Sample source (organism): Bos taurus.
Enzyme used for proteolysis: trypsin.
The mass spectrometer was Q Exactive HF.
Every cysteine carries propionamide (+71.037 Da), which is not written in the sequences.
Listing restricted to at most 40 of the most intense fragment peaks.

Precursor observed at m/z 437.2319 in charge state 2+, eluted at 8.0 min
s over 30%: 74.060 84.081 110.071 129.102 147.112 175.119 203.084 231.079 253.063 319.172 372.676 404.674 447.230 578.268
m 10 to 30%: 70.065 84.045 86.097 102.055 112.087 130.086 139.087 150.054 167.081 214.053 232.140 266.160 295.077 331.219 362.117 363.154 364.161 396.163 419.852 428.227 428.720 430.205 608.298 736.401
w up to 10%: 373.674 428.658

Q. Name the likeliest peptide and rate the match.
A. {"HKFENAK": "good"}

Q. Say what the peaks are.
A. [(147.11, "y1"), (608.30, "y5"), (736.40, "y6"), (266.16, "b2"), (129.10, "y1-H2O"), (130.09, "y1-NH3"), (428.23, "parent-H2O^2"), (428.72, "parent-NH3^2"), (84.05, "E-H2O immonium"), (84.08, "K-NH3 immonium"), (102.06, "E immonium"), (110.07, "H immonium")]

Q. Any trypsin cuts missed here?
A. The chain stayed uncut after K2, which makes 1.

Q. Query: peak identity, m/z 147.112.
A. m/z 147.112 is labelled y1, which refers to the last residue (K), charge 1+.

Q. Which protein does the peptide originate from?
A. Glutamyl aminopeptidase (ENPEP, Q32LQ0), residues 511 to 517.